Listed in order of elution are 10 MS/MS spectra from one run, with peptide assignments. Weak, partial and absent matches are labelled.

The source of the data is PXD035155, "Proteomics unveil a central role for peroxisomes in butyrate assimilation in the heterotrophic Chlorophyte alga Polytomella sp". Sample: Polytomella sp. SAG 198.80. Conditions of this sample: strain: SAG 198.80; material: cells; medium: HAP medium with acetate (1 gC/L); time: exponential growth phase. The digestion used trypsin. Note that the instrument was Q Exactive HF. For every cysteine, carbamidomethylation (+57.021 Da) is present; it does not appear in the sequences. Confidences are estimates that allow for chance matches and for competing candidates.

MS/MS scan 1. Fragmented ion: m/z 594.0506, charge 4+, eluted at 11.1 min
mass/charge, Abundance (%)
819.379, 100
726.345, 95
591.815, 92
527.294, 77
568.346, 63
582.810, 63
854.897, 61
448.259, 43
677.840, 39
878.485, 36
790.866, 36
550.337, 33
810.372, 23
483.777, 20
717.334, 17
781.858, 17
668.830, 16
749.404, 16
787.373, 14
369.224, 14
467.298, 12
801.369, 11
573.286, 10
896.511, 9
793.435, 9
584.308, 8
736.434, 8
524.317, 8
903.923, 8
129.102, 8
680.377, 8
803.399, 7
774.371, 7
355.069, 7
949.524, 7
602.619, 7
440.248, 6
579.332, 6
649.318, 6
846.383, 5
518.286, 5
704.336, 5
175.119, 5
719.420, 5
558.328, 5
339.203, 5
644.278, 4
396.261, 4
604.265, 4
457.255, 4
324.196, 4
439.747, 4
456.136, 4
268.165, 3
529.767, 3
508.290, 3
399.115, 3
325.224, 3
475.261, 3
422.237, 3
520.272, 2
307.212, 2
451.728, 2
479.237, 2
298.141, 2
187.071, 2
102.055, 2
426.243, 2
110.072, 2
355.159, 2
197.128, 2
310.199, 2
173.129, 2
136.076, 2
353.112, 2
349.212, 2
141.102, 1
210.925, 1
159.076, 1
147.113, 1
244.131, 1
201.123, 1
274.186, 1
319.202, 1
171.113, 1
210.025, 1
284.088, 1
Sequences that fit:
1. KPVAATPAGEN[Ammonia-loss]GDESAPTTARPPR | likely, 75%
Identified fragments: 102.055 Imm-E, 159.076 int SA, 171.113 int VA, 175.119 y1, 187.071 int GE, 197.128 int PV, 244.131 int AAT, 268.165 int PVA, 284.088 int GEN[Ammonia-loss], 307.212 b3-H2O, 324.196 b7-H2O++, 325.224 b3, 339.203 int PVAA, 349.212 y6++, 355.159 int PAGE, 369.224 y3, 396.261 b4, 399.115 int EN[Ammonia-loss]GD, 426.243 int TARP, 439.747 y8-NH3++, 440.248 int PVAAT, 448.259 y8++, 467.298 b5, 475.261 y9-NH3++, 483.777 y9++, 518.286 y10-H2O++, 527.294 y10++, 529.767 b12-H2O++, 550.337 b6-H2O, 568.346 b6, 579.332 y5-NH3, 582.810 y11-H2O++, 591.815 y11++, 602.619 y18+++, 668.830 y13-H2O++, 677.840 y13++, 726.345 y14++, 736.434 b8, 781.858 y15-H2O++, 790.866 y15++, 810.372 y16-H2O++, 819.379 y16++, 846.383 y17-NH3++, 854.897 y17++, 878.485 y8-NH3, 949.524 y9-NH3

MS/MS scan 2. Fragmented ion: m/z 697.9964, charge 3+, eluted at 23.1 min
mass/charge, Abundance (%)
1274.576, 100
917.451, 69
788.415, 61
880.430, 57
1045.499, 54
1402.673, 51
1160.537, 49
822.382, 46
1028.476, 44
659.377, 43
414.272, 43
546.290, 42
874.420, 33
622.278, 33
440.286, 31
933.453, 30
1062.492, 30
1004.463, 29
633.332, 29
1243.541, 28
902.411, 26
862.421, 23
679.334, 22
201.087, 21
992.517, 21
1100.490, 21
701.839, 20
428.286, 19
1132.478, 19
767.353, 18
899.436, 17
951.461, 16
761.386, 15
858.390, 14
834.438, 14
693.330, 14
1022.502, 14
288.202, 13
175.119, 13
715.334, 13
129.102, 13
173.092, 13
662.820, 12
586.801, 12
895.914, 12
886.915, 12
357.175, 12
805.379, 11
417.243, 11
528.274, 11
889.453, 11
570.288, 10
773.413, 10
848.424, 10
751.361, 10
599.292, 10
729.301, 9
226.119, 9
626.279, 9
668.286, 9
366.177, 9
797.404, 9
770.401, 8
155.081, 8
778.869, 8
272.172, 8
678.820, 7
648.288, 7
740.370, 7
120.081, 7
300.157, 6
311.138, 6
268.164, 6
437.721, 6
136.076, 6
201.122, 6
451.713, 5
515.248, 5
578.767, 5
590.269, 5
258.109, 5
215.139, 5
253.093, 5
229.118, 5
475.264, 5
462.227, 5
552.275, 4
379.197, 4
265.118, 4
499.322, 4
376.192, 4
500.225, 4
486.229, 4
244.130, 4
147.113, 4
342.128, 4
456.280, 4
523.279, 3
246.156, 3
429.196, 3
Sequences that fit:
1. AEVEQMKNDQEELEELR picked at isotope +2 | near certain, 99%
Intensity explained: 46%
Identified fragments: 173.092 a2, 175.119 y1, 201.087 b2, 201.122 int EV-CO, 229.118 int EV, 258.109 int EQ, 288.202 y2, 300.157 b3, 357.175 int VEQ, 417.243 y3, 429.196 b4, 486.229 int KNDQ, 528.274 y4-H2O, 546.290 y4, 659.377 y5, 693.330 y11-NH3++, 701.839 y11++, 767.353 y12++, 770.401 y6-H2O, 788.415 y6, 822.382 y13-H2O++, 886.915 y14-H2O++, 895.914 y14++, 899.436 y7-H2O, 917.451 y7, 1028.476 y8-NH3, 1045.499 y8, 1160.537 y9, 1274.576 y10, 1402.673 y11

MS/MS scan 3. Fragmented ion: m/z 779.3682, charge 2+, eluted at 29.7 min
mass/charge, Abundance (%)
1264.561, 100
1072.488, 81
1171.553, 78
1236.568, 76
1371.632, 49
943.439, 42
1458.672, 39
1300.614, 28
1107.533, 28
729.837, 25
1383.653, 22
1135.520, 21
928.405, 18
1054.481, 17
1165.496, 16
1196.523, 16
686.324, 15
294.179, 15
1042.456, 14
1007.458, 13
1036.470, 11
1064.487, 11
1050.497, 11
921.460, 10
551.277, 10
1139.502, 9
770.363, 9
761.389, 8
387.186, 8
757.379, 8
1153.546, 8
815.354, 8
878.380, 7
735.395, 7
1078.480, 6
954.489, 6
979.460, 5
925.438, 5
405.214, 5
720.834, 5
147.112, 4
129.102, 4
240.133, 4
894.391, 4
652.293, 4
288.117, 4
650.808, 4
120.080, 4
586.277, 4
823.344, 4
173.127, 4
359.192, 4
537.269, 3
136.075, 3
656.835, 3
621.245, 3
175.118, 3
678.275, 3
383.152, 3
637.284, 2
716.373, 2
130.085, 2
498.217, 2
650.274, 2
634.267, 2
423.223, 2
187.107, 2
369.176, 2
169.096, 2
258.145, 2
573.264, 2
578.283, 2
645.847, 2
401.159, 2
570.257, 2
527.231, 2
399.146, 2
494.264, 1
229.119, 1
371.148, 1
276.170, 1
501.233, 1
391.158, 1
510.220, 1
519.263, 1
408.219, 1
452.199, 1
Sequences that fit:
1. VSAEVEGEALGAEFK + a sodium ion in place of a proton (+21.982 Da) (site open) | very likely, 90%
Protein match: 40S ribosomal protein S6 (PPAR00522_LOCUS1364, A0A7S0UK36)
Identified fragments: 120.080 Imm-F, 129.102 y1-H2O, 130.085 y1-NH3, 147.112 y1, 169.096 b2-H2O, 187.107 b2, 229.119 int EV, 240.133 b3-H2O, 258.145 b3, 276.170 y2-H2O, 288.117 int SAE, 294.179 y2, 359.192 a4, 369.176 b4-H2O, 387.186 b4, 405.214 y3-H2O, 423.223 y3, 494.264 y4, 551.277 y5, 586.277 y11++, 637.284 b6, 650.808 y12++, 686.324 y13++, 720.834 y14-H2O++, 729.837 y14++, 735.395 y7, 770.363 prec-H2O++, 823.344 b8, 894.391 b9, 921.460 y9, 1007.458 b10, 1054.481 y10-H2O, 1064.487 b11, 1072.488 y10, 1135.520 b12, 1153.546 y11-H2O, 1171.553 y11, 1236.568 a13, 1264.561 b13, 1300.614 y12, 1371.632 y13, 1458.672 y14

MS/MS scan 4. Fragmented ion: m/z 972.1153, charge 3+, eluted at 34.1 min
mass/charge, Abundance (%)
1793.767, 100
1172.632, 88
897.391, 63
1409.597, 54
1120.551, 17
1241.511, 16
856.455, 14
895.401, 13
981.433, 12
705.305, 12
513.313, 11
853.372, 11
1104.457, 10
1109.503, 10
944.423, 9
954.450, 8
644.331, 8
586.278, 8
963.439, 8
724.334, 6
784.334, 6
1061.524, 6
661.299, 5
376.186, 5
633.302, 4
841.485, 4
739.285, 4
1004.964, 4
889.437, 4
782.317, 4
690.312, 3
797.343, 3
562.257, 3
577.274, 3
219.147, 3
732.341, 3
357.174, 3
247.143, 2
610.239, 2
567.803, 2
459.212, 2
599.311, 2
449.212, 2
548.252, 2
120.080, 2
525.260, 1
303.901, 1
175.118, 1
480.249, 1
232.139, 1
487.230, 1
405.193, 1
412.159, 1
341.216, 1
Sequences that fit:
1. FVEWASSVTIPESAPAHCGNEPSVEGR picked at isotope +1 | very likely, 90%
Intensity explained: 56%
Protein match: BP28 C-terminal domain-containing protein (PPAR00522_LOCUS15486, A0A7S0VEI4)
Identified fragments: 120.080 Imm-F, 175.118 y1, 219.147 a2, 232.139 y2, 247.143 b2, 376.186 b3, 562.257 b4, 633.302 b5, 644.331 y6, 705.305 y13++, 784.334 y15++, 897.391 y17++, 944.423 y9, 1004.964 b19-H2O++, 1104.457 y10, 1120.551 b10, 1241.511 y11, 1409.597 y13, 1793.767 y17

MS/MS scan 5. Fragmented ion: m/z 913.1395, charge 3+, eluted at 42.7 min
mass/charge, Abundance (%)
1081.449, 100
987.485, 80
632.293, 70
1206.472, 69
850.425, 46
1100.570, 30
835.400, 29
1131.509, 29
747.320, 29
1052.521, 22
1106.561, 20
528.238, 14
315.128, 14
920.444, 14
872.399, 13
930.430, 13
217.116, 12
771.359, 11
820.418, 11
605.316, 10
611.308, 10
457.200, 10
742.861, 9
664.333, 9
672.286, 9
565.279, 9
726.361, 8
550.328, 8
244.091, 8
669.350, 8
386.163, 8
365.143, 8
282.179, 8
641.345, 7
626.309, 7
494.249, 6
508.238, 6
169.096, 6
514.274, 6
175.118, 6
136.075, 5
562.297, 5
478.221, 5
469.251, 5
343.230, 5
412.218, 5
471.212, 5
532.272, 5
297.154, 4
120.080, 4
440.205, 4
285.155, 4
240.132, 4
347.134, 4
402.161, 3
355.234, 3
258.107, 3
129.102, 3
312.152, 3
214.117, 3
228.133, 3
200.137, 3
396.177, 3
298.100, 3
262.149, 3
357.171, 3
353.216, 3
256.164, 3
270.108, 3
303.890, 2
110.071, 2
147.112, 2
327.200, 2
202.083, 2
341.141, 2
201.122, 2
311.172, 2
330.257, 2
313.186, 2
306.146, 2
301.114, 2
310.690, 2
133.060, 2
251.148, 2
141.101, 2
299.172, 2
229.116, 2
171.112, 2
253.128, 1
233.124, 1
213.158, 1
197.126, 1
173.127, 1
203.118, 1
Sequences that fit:
1. LQADHVGVVVFGNDSVIHQGDLVYR | very likely, 85%
Precursor error: -0.6 ppm
Intensity explained: 26%
Protein match: ATP synthase subunit alpha (PPAR00522_LOCUS16928, A0A7S0V9Y1)
Identified fragments: 110.071 Imm-H, 120.080 Imm-F, 136.075 Imm-Y, 175.118 y1, 256.164 int VGV, 313.186 b3, 315.128 int QAD, 494.249 y8++, 550.328 y4, 565.279 b5, 664.333 b6, 726.361 b14++, 820.418 b8, 850.425 y7, 987.485 y8, 1100.570 y9

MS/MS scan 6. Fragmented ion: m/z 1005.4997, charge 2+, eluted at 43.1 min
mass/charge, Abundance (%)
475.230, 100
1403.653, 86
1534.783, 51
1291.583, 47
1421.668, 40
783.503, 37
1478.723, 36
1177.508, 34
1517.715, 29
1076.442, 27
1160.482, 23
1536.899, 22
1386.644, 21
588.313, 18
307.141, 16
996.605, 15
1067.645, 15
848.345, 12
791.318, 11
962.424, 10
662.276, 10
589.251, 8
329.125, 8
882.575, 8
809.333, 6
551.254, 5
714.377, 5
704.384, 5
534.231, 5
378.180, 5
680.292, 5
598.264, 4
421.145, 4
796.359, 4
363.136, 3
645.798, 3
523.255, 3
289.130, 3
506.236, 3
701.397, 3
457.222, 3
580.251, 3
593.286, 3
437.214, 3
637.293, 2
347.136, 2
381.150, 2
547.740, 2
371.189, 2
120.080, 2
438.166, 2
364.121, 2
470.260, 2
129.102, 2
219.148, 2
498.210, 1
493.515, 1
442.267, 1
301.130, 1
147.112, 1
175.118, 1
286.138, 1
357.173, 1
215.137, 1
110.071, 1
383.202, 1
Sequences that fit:
1. QDHGLEEGLDTLLIPACK picked at isotope +1 | near certain, 99%
Intensity explained: 72%
Identified fragments: 110.071 Imm-H, 129.102 y1-H2O, 147.112 y1, 215.137 int TL, 286.138 int GLD, 289.130 y2-H2O, 307.141 y2, 329.125 int PAC, 363.136 b3-H2O, 364.121 b3-NH3, 378.180 y3, 381.150 b3, 421.145 b4-NH3, 437.214 int HGLE, 438.166 b4, 457.222 y4-H2O, 475.230 y4, 523.255 a5, 534.231 b5-NH3, 547.740 b10++, 551.254 b5, 588.313 y5, 589.251 b11-H2O++, 598.264 b11++, 645.798 b12-H2O++, 662.276 b6-H2O, 680.292 b6, 701.397 y6, 791.318 b7-H2O, 809.333 b7, 848.345 b8-H2O, 962.424 b9-NH3, 1076.442 b10-H2O, 1177.508 b11-H2O, 1291.583 b12-NH3, 1403.653 b13-H2O, 1421.668 b13, 1517.715 b14-NH3, 1534.783 b14

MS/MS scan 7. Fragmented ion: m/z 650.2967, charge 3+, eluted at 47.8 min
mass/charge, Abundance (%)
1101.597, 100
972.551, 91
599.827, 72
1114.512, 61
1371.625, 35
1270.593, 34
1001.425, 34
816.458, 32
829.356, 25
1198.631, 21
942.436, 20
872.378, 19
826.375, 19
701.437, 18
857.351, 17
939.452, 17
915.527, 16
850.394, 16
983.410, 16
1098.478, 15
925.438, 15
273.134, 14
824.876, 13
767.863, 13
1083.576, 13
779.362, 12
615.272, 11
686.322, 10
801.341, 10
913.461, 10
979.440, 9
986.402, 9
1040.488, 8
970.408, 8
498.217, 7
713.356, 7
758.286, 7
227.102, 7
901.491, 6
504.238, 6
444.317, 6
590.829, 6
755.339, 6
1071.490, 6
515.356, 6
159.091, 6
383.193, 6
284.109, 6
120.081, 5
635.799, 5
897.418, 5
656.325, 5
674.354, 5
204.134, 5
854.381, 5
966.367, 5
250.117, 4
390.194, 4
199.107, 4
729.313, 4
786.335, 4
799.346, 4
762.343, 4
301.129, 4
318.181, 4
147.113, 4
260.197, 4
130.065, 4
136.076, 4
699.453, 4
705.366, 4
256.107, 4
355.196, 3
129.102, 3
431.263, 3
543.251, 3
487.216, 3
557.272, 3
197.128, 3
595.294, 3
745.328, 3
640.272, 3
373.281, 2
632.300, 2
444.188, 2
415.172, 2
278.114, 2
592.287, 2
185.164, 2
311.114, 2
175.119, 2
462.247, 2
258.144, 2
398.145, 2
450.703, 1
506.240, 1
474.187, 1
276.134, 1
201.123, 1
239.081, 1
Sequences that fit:
1. NWNYTGVIEAFQNGEGK + a sodium ion in place of a proton (+21.982 Da) (site open) | very likely, 90%
Protein match: pyruvate decarboxylase (PPAR00522_LOCUS19080, A0A7S0VED7)
Identified fragments: 120.081 Imm-F, 129.102 y1-H2O, 136.076 Imm-Y, 147.113 y1, 159.091 Imm-W, 204.134 y2, 258.144 int TGV, 273.134 a2, 284.109 b2-NH3, 301.129 b2, 390.194 y4, 398.145 b3-NH3, 415.172 b3, 487.216 y5-NH3, 504.238 y5, 615.272 y6-NH3, 632.300 y6, 635.799 y12++, 686.322 y13++, 762.343 y7-NH3, 767.863 y14++, 779.362 y7, 824.876 y15++, 850.394 y8, 983.410 y9-H2O, 1001.425 y9, 1114.512 y10, 1270.593 y12, 1371.625 y13

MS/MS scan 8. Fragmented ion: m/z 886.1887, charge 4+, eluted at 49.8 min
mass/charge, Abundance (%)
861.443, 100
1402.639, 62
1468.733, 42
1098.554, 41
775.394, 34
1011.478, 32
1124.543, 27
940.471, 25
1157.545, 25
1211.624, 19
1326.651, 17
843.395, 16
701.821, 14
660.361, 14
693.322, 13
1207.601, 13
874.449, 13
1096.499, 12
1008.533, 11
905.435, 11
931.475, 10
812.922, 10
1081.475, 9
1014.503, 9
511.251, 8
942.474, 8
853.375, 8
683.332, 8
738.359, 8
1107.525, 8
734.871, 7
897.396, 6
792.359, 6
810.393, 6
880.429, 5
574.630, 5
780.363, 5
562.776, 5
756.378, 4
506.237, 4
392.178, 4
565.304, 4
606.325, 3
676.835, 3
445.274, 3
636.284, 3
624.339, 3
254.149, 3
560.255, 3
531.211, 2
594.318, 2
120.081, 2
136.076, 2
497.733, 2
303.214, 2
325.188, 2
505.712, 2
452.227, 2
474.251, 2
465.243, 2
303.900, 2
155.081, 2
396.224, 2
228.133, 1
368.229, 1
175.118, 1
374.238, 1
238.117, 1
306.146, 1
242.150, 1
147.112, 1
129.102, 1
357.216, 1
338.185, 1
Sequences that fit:
1. MNSQVSHLNLYDLFGTPGVAADISHVN[Deamidated]TNAQVK | very likely, 95%
Precursor error: -1.4 ppm
Intensity explained: 76%
Protein match: Malate dehydrogenase (PPAR00522_LOCUS17819, A0A6U0Y689)
Identified fragments: 120.081 Imm-F, 129.102 y1-H2O, 136.076 Imm-Y, 147.112 y1, 155.081 int PG, 228.133 int QV, 242.150 int VAA, 254.149 int PGV, 306.146 int FGT, 325.188 int PGVA, 357.216 y3-NH3, 374.238 y3, 392.178 int LYD, 396.224 int PGVAA, 445.274 y4, 452.227 int QVSH, 497.733 b9-NH3++, 506.237 b9++, 511.251 int PGVAAD, 560.255 b5, 562.776 b10++, 574.630 y17+++, 606.325 y11++, 660.361 y6, 693.322 b12-NH3++, 701.821 b12++, 734.871 y14++, 775.394 y7, 812.922 y16++, 861.443 y17++, 874.449 y8, 931.475 y19-H2O++, 940.471 y19++, 1011.478 b9, 1098.554 y10, 1107.525 b10-NH3, 1124.543 b10, 1157.545 b22-NH3++, 1211.624 y11, 1326.651 y12, 1402.639 b12, 1468.733 y14

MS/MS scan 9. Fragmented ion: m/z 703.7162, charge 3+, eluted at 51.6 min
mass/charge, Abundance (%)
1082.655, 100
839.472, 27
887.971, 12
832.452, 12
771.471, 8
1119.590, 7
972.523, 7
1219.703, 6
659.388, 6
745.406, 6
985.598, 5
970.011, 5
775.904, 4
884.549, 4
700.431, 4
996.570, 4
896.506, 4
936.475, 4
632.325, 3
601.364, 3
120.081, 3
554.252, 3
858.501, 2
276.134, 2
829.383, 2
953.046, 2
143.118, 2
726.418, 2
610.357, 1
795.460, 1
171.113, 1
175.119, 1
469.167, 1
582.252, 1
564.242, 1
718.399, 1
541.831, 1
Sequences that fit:
1. AVFQLN[Deamidated]DTHPTIAVAELLR | near certain, 98%
Precursor error: +0.1 ppm
Intensity explained: 69%
Protein match: Alpha-1,4 glucan phosphorylase (PPAR00522_LOCUS10682, A0A7S0V133)
Identified fragments: 120.081 Imm-F, 143.118 a2, 171.113 b2, 175.119 y1, 276.134 int FQ, 469.167 int N[Deamidated]DTH, 541.831 y10++, 554.252 b10-NH3++, 601.364 y5, 610.357 y11++, 700.431 y6, 718.399 y13++, 771.471 y7, 775.904 y14++, 832.452 y15++, 884.549 y8, 887.971 y16-NH3++, 970.011 y17++, 985.598 y9, 1082.655 y10, 1219.703 y11

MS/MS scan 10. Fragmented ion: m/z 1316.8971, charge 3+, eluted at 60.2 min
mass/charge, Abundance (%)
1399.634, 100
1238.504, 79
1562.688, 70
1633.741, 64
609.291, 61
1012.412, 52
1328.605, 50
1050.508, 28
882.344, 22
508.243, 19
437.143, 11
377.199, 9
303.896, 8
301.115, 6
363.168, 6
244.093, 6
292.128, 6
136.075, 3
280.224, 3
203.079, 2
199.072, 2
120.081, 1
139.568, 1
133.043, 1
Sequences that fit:
1. NEGIDMTHNPEFTTCEFYQAYADYNDLVTMTEK picked at isotope +1 | very likely, 90%
Intensity explained: 92%
Protein match: Lysine--tRNA ligase (PPAR00522_LOCUS17326, A0A7S0YMZ5)
Identified fragments: 120.081 Imm-F, 133.043 Imm-C(cam), 136.075 Imm-Y, 244.093 b2, 292.128 int YQ, 301.115 b3, 363.168 int YQA, 377.199 y3, 508.243 y4, 609.291 y5, 1012.412 b9, 1050.508 y9, 1238.504 b11, 1328.605 y11, 1399.634 y12, 1562.688 y13, 1633.741 y14